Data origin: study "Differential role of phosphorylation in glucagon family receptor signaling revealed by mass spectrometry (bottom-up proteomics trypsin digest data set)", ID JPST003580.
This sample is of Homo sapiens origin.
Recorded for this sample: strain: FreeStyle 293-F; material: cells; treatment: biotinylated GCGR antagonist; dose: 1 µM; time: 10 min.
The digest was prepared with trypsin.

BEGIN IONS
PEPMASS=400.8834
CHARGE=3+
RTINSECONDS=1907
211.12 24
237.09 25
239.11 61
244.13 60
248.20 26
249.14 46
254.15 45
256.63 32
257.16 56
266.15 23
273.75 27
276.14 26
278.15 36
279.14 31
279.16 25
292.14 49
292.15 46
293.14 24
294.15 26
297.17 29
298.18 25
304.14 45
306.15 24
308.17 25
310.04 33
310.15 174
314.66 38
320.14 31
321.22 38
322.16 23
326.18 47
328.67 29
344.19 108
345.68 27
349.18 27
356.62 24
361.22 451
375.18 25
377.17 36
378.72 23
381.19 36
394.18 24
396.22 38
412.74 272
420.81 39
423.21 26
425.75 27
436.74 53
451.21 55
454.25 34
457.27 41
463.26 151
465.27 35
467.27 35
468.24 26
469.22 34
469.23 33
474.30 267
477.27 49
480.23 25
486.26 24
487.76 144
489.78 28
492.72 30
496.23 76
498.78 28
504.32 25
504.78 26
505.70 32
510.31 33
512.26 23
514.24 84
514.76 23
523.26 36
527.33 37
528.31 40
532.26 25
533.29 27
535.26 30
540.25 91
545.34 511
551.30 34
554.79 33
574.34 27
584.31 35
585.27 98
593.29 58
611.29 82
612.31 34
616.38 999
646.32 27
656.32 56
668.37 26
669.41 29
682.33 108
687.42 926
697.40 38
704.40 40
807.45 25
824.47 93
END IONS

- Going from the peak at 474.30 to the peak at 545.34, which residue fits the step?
  The spacing of 71.04 matches alanine (A), whose residue mass is 71.04.

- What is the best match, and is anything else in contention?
  [Carbamidomethyl]-FATHAAALSVR
Confidence: 0.85
Other candidates: none of these 0.15

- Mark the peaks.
  616.38,y6
687.42,y7
545.34,y5
361.22,y3
412.74,y8^2
474.30,y4
310.15,ATH internal
463.26,y9^2
344.19,y3-17
585.27,b5
824.47,y8
514.24,b4
496.23,b4-18
257.16,y2-17
656.32,b6
292.14,ATH-18 internal
457.27,y4-17
528.31,y5-17
527.33,y5-18
381.19,ATHA internal
454.25,y9-18^2
328.67,b6^2
669.41,y7-18
498.78,y10^2
489.78,y10-18^2
349.18,a3
807.45,y8-17
293.14,b5^2

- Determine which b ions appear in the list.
  b4, b5 and b6.

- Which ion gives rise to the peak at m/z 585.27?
  m/z 585.27, ion b5, the first 5 residues (FATHA), charge 1+.

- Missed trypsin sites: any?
  No, none.

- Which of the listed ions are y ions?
  y3, y4, y5, y6, y7, y8, y9 and y10.